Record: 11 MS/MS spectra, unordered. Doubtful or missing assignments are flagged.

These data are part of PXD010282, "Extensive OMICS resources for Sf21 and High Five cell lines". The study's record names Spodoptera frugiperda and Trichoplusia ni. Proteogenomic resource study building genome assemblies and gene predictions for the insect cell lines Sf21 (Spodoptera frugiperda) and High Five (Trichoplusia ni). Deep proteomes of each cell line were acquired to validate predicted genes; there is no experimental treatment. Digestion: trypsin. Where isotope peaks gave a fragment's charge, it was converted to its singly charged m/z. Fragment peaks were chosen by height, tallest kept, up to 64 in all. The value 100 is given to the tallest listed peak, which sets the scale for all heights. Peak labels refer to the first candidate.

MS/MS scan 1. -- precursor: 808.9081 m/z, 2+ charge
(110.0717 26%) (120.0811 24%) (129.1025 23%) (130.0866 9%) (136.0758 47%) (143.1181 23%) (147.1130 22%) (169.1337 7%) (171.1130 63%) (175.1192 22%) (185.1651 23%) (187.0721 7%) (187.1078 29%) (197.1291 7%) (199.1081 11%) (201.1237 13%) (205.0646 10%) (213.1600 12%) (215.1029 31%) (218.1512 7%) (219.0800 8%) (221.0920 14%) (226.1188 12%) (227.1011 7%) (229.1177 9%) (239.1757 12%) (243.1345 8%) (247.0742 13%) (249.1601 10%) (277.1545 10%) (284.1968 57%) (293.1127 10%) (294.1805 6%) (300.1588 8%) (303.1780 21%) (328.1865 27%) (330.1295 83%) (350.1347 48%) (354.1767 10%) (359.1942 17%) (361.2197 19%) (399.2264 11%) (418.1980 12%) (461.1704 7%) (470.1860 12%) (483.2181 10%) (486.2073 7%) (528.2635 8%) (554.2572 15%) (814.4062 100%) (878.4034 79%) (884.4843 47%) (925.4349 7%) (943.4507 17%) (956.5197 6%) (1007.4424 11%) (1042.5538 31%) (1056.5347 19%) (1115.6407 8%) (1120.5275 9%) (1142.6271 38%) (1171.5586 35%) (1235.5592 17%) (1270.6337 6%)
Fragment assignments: 129.1025 (y(1)-H2O), 130.0866 (y(1)-NH3), 147.1130 (y(1)), 187.1078 (a(2)), 201.1237 (y(2)-NH3), 215.1029 (b(2)), 218.1512 (y(2)), 330.1295 (b(3)), 354.1767 (internal PQQ), 461.1704 (b(4)), 483.2181 (internal PQQE), 554.2572 (internal PQQEA), 884.4843 (y(8)), 1042.5538 (y(10))
What it could be:
* DVDMLSAPQQEALAK selected as M+1 - 99%
Backbone bonds with an ion: 7 of 14 | Neutral mass: 1615.802 Da (M+1 peak) | Residues whose order the peaks leave open: D1-V2, S6-A7, P8-L13

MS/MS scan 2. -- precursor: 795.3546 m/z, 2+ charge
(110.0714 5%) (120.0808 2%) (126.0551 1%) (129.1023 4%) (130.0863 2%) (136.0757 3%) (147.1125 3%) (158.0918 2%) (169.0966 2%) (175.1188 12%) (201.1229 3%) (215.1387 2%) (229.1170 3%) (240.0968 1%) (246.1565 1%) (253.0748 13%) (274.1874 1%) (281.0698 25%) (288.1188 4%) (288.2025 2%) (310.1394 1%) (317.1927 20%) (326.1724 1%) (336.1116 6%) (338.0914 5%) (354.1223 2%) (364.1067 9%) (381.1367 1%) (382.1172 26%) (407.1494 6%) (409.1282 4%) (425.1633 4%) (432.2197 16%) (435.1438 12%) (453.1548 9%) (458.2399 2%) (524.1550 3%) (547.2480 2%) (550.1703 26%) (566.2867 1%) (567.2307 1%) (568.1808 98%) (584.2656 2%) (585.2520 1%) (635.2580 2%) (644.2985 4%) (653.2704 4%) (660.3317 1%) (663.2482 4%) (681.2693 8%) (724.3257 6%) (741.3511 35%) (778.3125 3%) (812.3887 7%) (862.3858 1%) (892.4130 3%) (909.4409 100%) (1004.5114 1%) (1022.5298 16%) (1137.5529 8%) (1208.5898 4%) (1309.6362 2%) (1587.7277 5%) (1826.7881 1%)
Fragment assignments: 110.0714 (imm H), 158.0918 (y(1)-NH3), 169.0966 (internal PA), 175.1188 (y(1)), 201.1229 (internal DL-CO), 229.1170 (internal DL), 246.1565 (y(2)), 253.0748 (a(2)), 281.0698 (b(2)), 288.1188 (internal TAD), 310.1394 (internal PPD), 317.1927 (y(3)), 326.1724 (internal DLP), 354.1223 (a(3)), 364.1067 (b(3)-H2O), 382.1172 (b(3)), 425.1633 (internal PPDD), 432.2197 (y(4)), 435.1438 (b(4)-H2O), 453.1548 (b(4)), 547.2480 (y(5)), 550.1703 (b(5)-H2O), 568.1808 (b(5)), 644.2985 (y(6)), 653.2704 (a(6)), 663.2482 (b(6)-H2O), 681.2693 (b(6)), 724.3257 (y(7)-NH3), 741.3511 (y(7)), 778.3125 (b(7)), 812.3887 (y(8)), 892.4130 (y(9)-NH3), 909.4409 (y(9)), 1004.5114 (y(10)-H2O), 1022.5298 (y(10)), 1137.5529 (y(11)), 1208.5898 (y(12)), 1309.6362 (y(13))
What it could be:
* C(pyrocam)HTADLPAPPDDAAR - 75%
Neutral mass: 1588.695 Da

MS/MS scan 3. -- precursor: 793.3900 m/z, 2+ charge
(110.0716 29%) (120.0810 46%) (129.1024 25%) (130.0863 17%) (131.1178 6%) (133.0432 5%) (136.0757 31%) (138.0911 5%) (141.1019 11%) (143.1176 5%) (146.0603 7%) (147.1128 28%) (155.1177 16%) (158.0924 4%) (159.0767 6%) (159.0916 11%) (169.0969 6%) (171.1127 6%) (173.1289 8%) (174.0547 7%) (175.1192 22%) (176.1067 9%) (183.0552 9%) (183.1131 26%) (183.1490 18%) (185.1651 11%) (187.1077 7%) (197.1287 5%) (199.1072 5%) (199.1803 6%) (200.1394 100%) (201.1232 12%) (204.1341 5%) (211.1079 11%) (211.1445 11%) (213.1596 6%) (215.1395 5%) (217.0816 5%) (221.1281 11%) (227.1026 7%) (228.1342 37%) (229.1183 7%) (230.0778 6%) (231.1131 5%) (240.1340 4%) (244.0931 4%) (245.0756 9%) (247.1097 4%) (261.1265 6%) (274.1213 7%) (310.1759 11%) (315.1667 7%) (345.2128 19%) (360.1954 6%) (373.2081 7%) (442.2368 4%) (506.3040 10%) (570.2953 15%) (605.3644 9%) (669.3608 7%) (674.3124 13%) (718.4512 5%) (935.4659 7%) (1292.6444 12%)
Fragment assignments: 129.1024 (y(1)-H2O), 130.0863 (y(1)-NH3), 136.0757 (imm Y), 147.1128 (y(1)), 159.0916 (imm W), 200.1394 (a(2)), 211.1079 (b(2)-NH3), 228.1342 (b(2)), 310.1759 (y(2)), 315.1667 (b(3)), 360.1954 (internal LVM(ox)), 570.2953 (y(4)), 605.3644 (y(5)-CH4SO), 669.3608 (y(5)), 718.4512 (y(6)-CH4SO), 1292.6444 (y(11)-CH4SO)
What it could be:
* NLSGDEWLVM(ox)LYK selected as M+2 - 90%
Backbone bonds with an ion: 6 of 12 | Neutral mass: 1584.765 Da (M+2 peak) | Residues whose order the peaks leave open: N1-L2, G4-L8, M10-L11

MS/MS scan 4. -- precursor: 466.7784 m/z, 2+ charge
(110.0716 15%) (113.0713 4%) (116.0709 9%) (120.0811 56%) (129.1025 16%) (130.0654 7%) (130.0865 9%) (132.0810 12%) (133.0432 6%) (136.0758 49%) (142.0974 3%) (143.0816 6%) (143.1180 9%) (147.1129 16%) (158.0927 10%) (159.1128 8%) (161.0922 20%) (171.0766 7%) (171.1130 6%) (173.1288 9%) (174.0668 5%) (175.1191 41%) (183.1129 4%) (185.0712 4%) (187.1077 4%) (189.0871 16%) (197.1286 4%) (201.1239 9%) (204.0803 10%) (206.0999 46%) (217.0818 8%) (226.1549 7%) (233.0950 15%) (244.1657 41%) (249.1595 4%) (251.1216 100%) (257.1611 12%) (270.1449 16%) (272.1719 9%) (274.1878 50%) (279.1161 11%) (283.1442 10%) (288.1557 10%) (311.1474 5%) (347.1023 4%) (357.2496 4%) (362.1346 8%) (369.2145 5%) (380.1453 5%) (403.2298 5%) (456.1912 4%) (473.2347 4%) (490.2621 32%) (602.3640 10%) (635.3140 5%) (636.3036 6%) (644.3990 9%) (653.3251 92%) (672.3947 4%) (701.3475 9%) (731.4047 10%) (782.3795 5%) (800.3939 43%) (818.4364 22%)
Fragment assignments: 129.1025 (y(1)-H2O), 130.0865 (y(1)-NH3), 147.1129 (y(1)), 161.0922 (a(2)), 171.0766 (b(2)-H2O), 189.0871 (b(2)), 226.1549 (y(2)-H2O), 244.1657 (y(2)), 270.1449 (b(3)-H2O), 288.1557 (b(3)), 357.2496 (y(3)), 644.3990 (y(6))
What it could be:
* TSVTSVIPK selected as M+1 - 75%
Neutral mass: 931.542 Da (M+1 peak)

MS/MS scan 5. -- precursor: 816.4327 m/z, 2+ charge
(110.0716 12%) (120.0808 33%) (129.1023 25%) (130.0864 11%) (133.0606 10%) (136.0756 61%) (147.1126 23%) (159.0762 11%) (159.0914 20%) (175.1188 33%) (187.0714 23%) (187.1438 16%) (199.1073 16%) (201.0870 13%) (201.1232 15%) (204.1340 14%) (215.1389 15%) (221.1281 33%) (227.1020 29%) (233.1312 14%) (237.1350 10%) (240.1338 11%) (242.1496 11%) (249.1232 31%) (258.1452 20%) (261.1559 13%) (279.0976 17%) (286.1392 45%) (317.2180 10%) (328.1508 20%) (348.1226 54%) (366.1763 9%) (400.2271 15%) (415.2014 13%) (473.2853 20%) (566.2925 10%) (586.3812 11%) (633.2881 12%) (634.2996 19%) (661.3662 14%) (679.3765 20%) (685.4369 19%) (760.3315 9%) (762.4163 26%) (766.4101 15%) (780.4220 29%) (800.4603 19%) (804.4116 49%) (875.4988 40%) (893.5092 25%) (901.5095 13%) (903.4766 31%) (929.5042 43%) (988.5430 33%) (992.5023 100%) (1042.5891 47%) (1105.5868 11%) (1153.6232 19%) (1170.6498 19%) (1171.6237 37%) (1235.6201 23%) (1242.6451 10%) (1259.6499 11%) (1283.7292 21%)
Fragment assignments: 175.1188 (y(1)), 201.0870 (b(2)), 348.1226 (b(3)), 473.2853 (y(4)), 685.4369 (y(6)), 800.4603 (y(7)), 929.5042 (y(8)), 1042.5891 (y(9)), 1153.6232 (y(10)-NH3), 1170.6498 (y(10)), 1283.7292 (y(11))
What it could be:
* AEM(ox)IQLEDVLGQLR selected as M+1 - 98%
Backbone bonds with an ion: 9 of 13 | Neutral mass: 1630.851 Da (M+1 peak) | Residues whose order the peaks leave open: A1-E2, V9-L10, G11-L13

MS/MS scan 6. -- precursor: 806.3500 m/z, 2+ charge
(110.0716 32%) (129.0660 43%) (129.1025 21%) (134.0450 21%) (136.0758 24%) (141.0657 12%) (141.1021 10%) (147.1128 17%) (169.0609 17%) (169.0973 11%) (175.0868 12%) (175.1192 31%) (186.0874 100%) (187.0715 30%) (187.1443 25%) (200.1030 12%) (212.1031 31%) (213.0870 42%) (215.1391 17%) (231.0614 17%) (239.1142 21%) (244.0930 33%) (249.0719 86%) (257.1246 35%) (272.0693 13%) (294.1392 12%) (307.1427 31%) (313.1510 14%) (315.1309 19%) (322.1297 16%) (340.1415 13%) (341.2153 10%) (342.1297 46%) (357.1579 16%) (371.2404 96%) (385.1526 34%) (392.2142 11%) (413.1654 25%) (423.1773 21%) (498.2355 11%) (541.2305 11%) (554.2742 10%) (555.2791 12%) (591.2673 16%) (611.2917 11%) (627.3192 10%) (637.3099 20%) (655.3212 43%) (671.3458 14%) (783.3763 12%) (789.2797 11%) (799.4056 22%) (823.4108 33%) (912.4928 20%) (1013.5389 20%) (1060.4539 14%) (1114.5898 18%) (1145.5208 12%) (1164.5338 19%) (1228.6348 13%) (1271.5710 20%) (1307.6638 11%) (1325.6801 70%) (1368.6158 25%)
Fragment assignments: 110.0716 (imm H), 134.0450 (y(1)), 187.1443 (a(2)), 200.1030 (internal AGA), 215.1391 (b(2)), 231.0614 (y(2)-H2O), 244.0930 (internal GAD), 249.0719 (y(2)), 315.1309 (internal AGAD), 342.1297 (internal PDE), 413.1654 (internal APDE), 554.2742 (b(4)), 637.3099 (b(5)-H2O), 655.3212 (b(5)), 823.4108 (b(7)), 1164.5338 (b(10))
What it could be:
* LTW(ox)HTPAPDEAGADD - 70%
* LTWH(ox)TPAPDEAGADD - 5%
Same sequence; the site is what is uncertain.
Neutral mass: 1610.685 Da

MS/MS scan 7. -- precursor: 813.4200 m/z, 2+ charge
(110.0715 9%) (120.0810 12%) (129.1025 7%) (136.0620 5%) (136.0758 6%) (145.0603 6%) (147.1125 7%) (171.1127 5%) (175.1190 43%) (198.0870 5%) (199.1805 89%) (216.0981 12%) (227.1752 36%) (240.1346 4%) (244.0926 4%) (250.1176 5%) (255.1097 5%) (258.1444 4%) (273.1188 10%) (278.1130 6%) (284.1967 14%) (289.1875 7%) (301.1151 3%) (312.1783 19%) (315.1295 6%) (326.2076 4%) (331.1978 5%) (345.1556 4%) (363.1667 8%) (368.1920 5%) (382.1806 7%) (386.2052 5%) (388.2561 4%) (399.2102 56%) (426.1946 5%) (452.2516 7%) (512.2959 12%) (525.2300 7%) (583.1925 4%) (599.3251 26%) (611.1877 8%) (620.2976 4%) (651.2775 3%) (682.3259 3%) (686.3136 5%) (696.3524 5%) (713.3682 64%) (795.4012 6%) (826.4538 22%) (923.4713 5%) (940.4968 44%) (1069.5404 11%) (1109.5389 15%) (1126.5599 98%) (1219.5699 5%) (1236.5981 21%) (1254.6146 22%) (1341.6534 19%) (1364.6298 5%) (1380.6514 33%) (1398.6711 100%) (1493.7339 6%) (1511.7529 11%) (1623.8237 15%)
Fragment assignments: 110.0715 (imm H), 145.0603 (internal GS), 171.1127 (internal IG), 175.1190 (y(1)), 198.0870 (internal SQ-H2O), 199.1805 (a(2)), 216.0981 (internal SQ), 227.1752 (b(2)), 240.1346 (internal IGS-H2O), 244.0926 (internal EN), 255.1097 (internal GSQ-H2O), 258.1444 (internal IGS), 273.1188 (internal GSQ), 284.1967 (b(3)), 301.1151 (internal GEN), 312.1783 (y(2)), 315.1295 (internal QGE), 382.1806 (y(3)-NH3), 386.2052 (internal IGSQ), 399.2102 (y(3)), 512.2959 (y(4)), 599.3251 (y(5)), 713.3682 (y(6)), 826.4538 (y(7)), 923.4713 (y(8)-NH3), 940.4968 (y(8)), 1069.5404 (y(9)), 1109.5389 (y(10)-NH3), 1126.5599 (y(10)), 1236.5981 (y(11)-H2O), 1254.6146 (y(11)), 1341.6534 (y(12)), 1380.6514 (y(13)-H2O), 1398.6711 (y(13)), 1493.7339 (y(14)-H2O), 1511.7529 (y(14))
What it could be:
* IIGSQGENINSISHR selected as M+1 - 90%
Backbone bonds with an ion: 14 of 14 | Neutral mass: 1624.825 Da (M+1 peak) | Residues whose order the peaks leave open: none

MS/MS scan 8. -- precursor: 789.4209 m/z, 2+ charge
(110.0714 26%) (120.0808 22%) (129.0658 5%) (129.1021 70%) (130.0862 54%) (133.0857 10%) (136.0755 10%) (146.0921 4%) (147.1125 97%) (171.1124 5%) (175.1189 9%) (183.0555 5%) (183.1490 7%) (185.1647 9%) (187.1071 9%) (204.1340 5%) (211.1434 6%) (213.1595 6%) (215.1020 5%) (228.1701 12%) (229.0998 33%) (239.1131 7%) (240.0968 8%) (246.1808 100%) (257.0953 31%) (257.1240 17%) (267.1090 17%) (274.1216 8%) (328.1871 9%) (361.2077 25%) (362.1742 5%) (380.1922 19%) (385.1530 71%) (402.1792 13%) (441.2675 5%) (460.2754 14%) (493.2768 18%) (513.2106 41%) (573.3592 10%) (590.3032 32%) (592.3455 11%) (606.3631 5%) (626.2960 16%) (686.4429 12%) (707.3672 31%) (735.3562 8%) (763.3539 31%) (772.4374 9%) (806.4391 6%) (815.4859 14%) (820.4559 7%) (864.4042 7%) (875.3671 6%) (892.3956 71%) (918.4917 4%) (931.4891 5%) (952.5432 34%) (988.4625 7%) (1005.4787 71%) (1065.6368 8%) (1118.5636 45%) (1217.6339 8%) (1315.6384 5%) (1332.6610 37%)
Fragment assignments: 110.0714 (imm H), 129.1021 (y(1)-H2O), 130.0862 (y(1)-NH3), 147.1125 (y(1)), 185.1647 (internal LV-CO), 187.1071 (internal VD-CO), 213.1595 (internal LV), 215.1020 (internal VD), 228.1701 (y(2)-H2O), 239.1131 (internal HE-CO), 240.0968 (internal QQ(-nh3)), 246.1808 (y(2)), 267.1090 (internal HE), 274.1216 (b(2)), 328.1871 (internal LVD), 361.2077 (y(3)), 380.1922 (internal LHE), 385.1530 (b(3)-NH3), 402.1792 (b(3)), 441.2675 (internal LLVD), 460.2754 (y(4)), 493.2768 (internal LHEL), 513.2106 (b(4)), 573.3592 (y(5)), 626.2960 (b(5)), 686.4429 (y(6)), 707.3672 (b(12)-H2O 2+), 735.3562 (a(6)), 763.3539 (b(6)), 815.4859 (y(7)), 864.4042 (a(7)), 875.3671 (b(7)-NH3), 892.3956 (b(7)), 952.5432 (y(8)), 988.4625 (b(8)-NH3), 1005.4787 (b(8)), 1065.6368 (y(9)), 1118.5636 (b(9)), 1217.6339 (b(10)), 1315.6384 (b(11)-NH3), 1332.6610 (b(11))
What it could be:
* C(cam)IQQ(-nh3)LHELLVDVK - 60%
* C(cam)IQ(-nh3)QLHELLVDVK - 15%
Same sequence; the site is what is uncertain.
Neutral mass: 1576.827 Da

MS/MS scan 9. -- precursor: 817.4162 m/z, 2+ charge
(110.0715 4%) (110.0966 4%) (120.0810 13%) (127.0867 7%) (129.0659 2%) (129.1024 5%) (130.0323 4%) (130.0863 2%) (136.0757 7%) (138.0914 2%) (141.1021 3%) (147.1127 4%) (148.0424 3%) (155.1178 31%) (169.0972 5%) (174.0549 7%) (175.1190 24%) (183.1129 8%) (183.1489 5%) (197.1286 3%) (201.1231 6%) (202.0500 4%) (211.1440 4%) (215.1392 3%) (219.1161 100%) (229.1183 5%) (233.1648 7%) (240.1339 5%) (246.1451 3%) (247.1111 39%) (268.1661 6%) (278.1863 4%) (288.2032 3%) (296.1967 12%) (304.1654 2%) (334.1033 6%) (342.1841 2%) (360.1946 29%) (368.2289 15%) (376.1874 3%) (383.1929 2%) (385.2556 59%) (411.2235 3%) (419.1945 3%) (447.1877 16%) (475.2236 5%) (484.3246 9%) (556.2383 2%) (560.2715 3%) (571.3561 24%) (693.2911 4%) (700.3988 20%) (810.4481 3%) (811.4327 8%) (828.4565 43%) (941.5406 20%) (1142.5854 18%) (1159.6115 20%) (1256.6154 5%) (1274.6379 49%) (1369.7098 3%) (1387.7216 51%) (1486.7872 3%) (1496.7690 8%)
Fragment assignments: 175.1190 (y(1)), 183.1129 (b(2)-CH4SO), 183.1489 (internal PI-CO), 197.1286 (internal VP), 201.1231 (internal LD-CO), 211.1440 (internal PI), 219.1161 (a(2)), 229.1183 (internal LD), 247.1111 (b(2)), 288.2032 (y(2)), 296.1967 (b(3)-CH4SO), 334.1033 (internal DW(diox)), 342.1841 (b(3)-H2O), 360.1946 (b(3)), 368.2289 (y(3)-NH3), 385.2556 (y(3)), 411.2235 (b(4)-CH4SO), 447.1877 (internal LDW(diox)), 475.2236 (b(4)), 484.3246 (y(4)), 560.2715 (internal LDW(diox)I), 571.3561 (y(5)), 693.2911 (b(5)), 700.3988 (y(6)), 810.4481 (y(7)-H2O), 811.4327 (y(7)-NH3), 828.4565 (y(7)), 941.5406 (y(8)), 1142.5854 (y(9)-NH3), 1159.6115 (y(9)), 1256.6154 (y(10)-H2O), 1274.6379 (y(10)), 1369.7098 (y(11)-H2O), 1387.7216 (y(11)), 1486.7872 (y(12))
What it could be:
* M(ox)VLDW(diox)IQESVPIR - 90%
Backbone bonds with an ion: 12 of 12 | Neutral mass: 1632.818 Da | Residues whose order the peaks leave open: none

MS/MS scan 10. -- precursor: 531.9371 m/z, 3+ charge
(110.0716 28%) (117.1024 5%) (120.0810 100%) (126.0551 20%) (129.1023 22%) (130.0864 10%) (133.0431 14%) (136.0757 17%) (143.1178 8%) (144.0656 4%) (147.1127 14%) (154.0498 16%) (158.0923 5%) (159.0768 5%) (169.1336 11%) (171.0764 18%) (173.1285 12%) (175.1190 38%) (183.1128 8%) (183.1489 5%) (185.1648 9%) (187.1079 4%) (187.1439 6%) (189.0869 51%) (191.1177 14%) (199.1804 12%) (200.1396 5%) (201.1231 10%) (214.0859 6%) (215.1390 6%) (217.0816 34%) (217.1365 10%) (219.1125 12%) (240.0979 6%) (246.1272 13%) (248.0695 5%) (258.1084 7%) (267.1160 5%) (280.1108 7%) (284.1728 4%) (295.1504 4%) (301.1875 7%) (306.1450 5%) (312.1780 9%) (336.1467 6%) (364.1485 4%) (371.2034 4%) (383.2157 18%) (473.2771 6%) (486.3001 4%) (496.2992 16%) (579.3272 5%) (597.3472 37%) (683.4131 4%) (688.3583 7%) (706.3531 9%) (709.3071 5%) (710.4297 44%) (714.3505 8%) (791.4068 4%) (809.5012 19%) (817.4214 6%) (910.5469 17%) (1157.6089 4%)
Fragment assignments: 110.0716 (imm H), 120.0810 (imm F), 133.0431 (imm C(cam)), 158.0923 (y(1)-NH3), 159.0768 (internal AS), 173.1285 (internal TV-CO), 175.1190 (y(1)), 183.1128 (internal TV-H2O), 187.1439 (internal LT-CO), 189.0869 (a(2)), 191.1177 (internal FA-CO), 201.1231 (internal TV), 215.1390 (internal LT), 217.0816 (b(2)), 219.1125 (internal FA), 248.0695 (internal SC(cam)), 295.1504 (y(2)-NH3), 306.1450 (internal FAS), 312.1780 (y(2)), 364.1485 (b(3)), 383.2157 (y(3)), 496.2992 (y(4)), 597.3472 (y(5)), 688.3583 (y(12) 2+), 710.4297 (y(6)), 809.5012 (y(7)), 910.5469 (y(8)), 1157.6089 (y(10))
What it could be:
* SEFASC(cam)TVLTIAHR selected as M+2 - 99%
Backbone bonds with an ion: 11 of 13 | Neutral mass: 1592.789 Da (M+2 peak) | Residues whose order the peaks leave open: S1-E2, S5-C6

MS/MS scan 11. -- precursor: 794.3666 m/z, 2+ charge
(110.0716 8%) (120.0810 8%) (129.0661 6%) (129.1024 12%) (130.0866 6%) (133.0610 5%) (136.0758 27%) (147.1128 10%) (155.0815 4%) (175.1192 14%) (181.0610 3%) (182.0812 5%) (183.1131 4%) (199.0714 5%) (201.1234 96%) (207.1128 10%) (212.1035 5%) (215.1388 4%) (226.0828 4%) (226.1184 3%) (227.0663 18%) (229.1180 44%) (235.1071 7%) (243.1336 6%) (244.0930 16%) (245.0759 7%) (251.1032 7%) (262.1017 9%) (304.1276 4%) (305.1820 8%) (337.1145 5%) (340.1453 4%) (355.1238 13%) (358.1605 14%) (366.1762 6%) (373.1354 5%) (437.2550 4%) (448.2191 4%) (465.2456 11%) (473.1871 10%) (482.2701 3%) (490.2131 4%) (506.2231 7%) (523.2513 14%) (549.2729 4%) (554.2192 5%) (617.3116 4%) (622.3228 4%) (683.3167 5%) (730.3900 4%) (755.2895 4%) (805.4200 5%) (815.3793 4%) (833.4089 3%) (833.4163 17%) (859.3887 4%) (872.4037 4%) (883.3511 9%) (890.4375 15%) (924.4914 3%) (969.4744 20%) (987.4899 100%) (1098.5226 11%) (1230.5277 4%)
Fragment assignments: 129.1024 (y(1)-H2O), 130.0866 (y(1)-NH3), 147.1128 (y(1)), 155.0815 (internal PG), 201.1234 (a(2)), 212.1035 (internal PN), 215.1388 (internal IE-CO), 226.1184 (internal QP), 227.0663 (internal ED-H2O), 229.1180 (b(2)), 243.1336 (internal IE), 244.0930 (internal DQ), 245.0759 (internal ED), 305.1820 (y(3)), 355.1238 (internal EDQ-H2O), 358.1605 (b(3)), 366.1762 (internal PGPN), 373.1354 (internal EDQ), 465.2456 (internal PGPNV), 473.1871 (b(4)), 506.2231 (y(4)-NH3), 523.2513 (y(4)), 549.2729 (y(10)-H2O 2+), 622.3228 (y(5)), 683.3167 (internal PGPNVW(diox)), 833.4163 (y(7)), 890.4375 (y(8)), 969.4744 (y(9)-H2O), 987.4899 (y(9)), 1098.5226 (y(10)-NH3)
What it could be:
* DIEDQPGPNVW(diox)GTK - 90%
Backbone bonds with an ion: 10 of 13 | Neutral mass: 1586.719 Da | Residues whose order the peaks leave open: D1-I2, P8-N9, G12-T13